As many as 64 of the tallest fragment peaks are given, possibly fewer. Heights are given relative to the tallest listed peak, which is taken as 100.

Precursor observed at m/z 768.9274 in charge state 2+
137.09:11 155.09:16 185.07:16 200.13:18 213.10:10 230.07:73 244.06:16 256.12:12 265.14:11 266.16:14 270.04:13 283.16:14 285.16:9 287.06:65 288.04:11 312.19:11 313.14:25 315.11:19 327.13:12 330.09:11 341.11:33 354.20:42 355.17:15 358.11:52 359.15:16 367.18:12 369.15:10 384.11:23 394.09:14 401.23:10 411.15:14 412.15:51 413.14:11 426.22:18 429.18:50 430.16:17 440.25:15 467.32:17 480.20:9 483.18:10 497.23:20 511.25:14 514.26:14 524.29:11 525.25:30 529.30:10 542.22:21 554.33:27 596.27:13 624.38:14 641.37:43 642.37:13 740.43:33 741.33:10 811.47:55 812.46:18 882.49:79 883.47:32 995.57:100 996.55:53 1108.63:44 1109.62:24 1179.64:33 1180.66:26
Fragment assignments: y1 +K[Label:13C(6)15N(2)] at 155.09, y2 +Q at 283.16, y3 +A at 354.20, y4 +I at 467.32, y5 +S at 554.33, y6 +S at 641.37, y7 +V at 740.43, y8 +A at 811.47, y9 +A at 882.49, y10 +L at 995.57, y11 +I at 1108.63, y12 +A at 1179.64, b2 +ND at 230.07, b3 +G at 287.06, b4 +A at 358.11, b5 +A at 429.18, b6 +I at 542.22, y1-H2O at 137.09, y2-H2O at 265.14, y2-NH3 at 266.16, y6-NH3 at 624.38, b2-NH3 at 213.10, b3-NH3 at 270.04, b4-NH3 at 341.11, b5-H2O at 411.15, b5-NH3 at 412.15, b6-H2O at 524.29, b6-NH3 at 525.25, a4 at 330.09, a5 at 401.23, a6 at 514.26, b4 M+1 at 359.15, b5-NH3 M+1 at 413.14, b5 M+1 at 430.16, y6 M+1 at 642.37, y7 M+1 at 741.33, y8 M+1 at 812.46, y9 M+1 at 883.47, y10 M+1 at 996.55, y11 M+1 at 1109.62, y12 M+1 at 1180.66
Peptide matches: {"NDGAAILAAVSSIAQK[Label:13C(6)15N(2)]": "99%"}
Modified residues: a heavy SILAC label on K16; Calculated mass: 1535.8399 Da; Error: +0.2 ppm; Bond coverage: 14 of 15; Protein match: NADH-ubiquinone oxidoreductase 75 kDa subunit, mitochondrial (NDUFS1, P28331); Protein positions: 484-499; Protein's organism: Homo sapiens; Residues whose order the peaks leave open: N1-D2

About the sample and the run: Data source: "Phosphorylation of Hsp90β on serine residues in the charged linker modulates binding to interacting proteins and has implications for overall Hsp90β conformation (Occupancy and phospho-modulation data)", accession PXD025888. Species sampled: Homo sapiens. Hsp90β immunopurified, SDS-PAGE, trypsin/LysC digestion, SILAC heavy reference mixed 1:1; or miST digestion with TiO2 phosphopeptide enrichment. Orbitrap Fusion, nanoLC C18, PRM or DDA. Instrument = Orbitrap Fusion. The fragment scans are low resolution (about ±0.5 m/z).